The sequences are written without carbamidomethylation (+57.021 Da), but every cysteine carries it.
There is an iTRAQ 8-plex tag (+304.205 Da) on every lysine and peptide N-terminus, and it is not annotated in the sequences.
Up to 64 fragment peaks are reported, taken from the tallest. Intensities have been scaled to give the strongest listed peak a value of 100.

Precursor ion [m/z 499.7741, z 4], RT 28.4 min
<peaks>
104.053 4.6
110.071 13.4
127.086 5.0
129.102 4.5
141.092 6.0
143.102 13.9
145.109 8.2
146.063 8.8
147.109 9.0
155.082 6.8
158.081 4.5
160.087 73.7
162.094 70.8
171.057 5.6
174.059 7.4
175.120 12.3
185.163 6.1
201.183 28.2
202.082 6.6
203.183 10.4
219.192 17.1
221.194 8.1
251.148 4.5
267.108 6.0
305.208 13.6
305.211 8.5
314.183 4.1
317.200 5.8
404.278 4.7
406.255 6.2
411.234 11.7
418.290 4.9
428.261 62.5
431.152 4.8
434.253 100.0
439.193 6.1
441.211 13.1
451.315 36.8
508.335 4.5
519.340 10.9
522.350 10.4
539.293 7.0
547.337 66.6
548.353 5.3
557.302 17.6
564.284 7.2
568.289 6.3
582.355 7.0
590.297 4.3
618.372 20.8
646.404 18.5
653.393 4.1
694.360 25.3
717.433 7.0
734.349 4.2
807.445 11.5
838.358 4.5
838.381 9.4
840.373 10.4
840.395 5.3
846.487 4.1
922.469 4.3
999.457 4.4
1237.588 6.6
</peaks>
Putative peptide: ELVLSNNDLHEPGVR
Conf.: almost certain, 99%
Runners-up: n/a
Formula: C79[13C]7H142N25[15N]O28
Monoisotopic mass: 1995.0692 Da
Mass error: -1.0 ppm
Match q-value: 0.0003
Taxon: Mus musculus
Precursor neutral mass: 1995.067 Da
Annotation: 110.07 -> imm H | 127.09 -> PG-CO internal | 155.08 -> PG internal | 175.12 -> y1+ | 202.08 -> SN internal | 251.15 -> LH internal | 267.11 -> HE internal | 305.21 -> whole tag | 314.18 -> y3-NH3+ | 406.26 -> a1+ | 411.23 -> y4-NH3+ | 428.26 -> y4+ | 431.15 -> SNND internal | 434.25 -> b1+ | 519.34 -> a2+ | 539.29 -> y5-H2O+ | 547.34 -> b2+ | 557.30 -> y5+ | 646.40 -> b3+ | 694.36 -> y6+ | 807.45 -> y7+ | 922.47 -> y8+ | 1237.59 -> y11+

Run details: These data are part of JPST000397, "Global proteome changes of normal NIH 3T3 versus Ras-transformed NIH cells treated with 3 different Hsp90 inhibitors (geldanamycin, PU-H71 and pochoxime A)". The sample was prepared from Mus musculus. Sample conditions: material: cultured fibroblast cells; time: 24 h treatment; medium: DMEM with 10% fetal bovine serum; mixed in run: normal NIH-3T3 and Ras-transformed NIH-3T3 cells treated with vehicle (DMSO), geldanamycin, PU-H71 or pochoxime A. Peptides were produced with trypsin as the protease. Which instrument? TripleTOF 5600.